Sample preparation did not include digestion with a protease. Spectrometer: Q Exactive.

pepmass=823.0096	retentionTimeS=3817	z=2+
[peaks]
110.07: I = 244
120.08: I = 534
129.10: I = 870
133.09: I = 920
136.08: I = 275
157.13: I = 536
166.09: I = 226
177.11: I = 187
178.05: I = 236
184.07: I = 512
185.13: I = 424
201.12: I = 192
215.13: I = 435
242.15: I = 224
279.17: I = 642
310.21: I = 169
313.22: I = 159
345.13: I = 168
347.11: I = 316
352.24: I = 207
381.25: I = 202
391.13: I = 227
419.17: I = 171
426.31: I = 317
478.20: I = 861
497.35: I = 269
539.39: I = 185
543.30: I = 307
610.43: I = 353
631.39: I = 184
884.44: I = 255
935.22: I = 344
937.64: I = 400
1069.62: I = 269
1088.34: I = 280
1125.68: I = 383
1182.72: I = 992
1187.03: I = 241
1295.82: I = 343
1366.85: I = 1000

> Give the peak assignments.
y1 at 166.09; y2 at 279.17; b3 at 313.22; b4 at 426.31; b5 at 497.35; b6 at 610.43; b9 at 937.64; b11 at 1125.68; b12 at 1182.72; b13 at 1295.82; b14 at 1366.85; internal-GLA at 242.15; imm. F at 120.08

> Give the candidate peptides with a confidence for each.
AKLIALTLLGMGLALF
Posterior probability: 0.99